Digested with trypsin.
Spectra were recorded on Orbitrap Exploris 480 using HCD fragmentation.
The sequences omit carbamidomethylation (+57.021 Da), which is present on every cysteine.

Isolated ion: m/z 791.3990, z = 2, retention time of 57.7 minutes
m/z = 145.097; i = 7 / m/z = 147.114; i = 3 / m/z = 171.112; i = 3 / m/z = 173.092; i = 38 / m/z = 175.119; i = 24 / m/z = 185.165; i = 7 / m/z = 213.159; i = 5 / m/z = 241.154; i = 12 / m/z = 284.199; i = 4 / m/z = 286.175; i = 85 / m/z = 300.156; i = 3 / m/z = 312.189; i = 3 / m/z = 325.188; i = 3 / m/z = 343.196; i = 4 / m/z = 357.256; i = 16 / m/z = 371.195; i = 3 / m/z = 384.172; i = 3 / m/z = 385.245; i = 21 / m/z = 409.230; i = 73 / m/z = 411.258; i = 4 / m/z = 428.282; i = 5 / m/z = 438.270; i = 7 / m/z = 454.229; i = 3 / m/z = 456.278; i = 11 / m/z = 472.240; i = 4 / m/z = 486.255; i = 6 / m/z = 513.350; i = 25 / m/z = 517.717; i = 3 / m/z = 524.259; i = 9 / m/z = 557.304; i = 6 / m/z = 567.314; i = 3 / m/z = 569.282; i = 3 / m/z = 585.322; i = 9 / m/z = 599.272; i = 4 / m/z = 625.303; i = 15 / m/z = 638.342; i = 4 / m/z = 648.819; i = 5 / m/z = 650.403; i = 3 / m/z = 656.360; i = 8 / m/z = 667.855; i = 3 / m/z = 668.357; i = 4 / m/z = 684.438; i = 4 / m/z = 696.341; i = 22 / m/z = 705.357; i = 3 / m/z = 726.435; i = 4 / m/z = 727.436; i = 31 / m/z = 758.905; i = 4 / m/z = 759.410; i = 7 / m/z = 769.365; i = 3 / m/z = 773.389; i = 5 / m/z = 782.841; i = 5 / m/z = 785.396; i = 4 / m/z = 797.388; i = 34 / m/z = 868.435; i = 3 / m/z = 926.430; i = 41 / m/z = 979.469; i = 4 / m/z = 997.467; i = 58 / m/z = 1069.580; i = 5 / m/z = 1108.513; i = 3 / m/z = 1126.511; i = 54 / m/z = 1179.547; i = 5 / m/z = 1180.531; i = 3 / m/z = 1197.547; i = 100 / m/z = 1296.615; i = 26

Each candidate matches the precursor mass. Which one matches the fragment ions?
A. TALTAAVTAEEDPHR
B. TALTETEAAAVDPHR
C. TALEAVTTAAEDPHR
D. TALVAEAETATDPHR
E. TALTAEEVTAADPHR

TALVAEAETATDPHR, choice D. Series b and y, matched ions: 8 for A, 8 for B, 11 for C, 20 for D and 8 for E.

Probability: 0.99
Assigned peaks: {"y1 +R": 175.12, "y3 +PH": 409.23, "y4 +D": 524.26, "y5 +T": 625.30, "y6 +A": 696.34, "y7 +T": 797.39, "y8 +E": 926.43, "y9 +A": 997.47, "y10 +E": 1126.51, "y11 +A": 1197.55, "y11 2+": 599.27, "y12 +V": 1296.62, "y13 2+ +L": 705.36, "b2 +TA": 173.09, "b3 +L": 286.18, "b4 +V": 385.25, "b5 +A": 456.28, "b6 +E": 585.32, "b7 +A": 656.36, "b8 +E": 785.40, "y11-H2O": 1179.55, "y11-NH3": 1180.53, "b5-H2O": 438.27, "b6-H2O": 567.31, "b9-H2O": 868.44, "a2": 145.10, "int(VA)": 171.11, "int(LV-CO)": 185.17, "int(LV)": 213.16, "int(ALV)": 284.20, "int(VAE)": 300.16}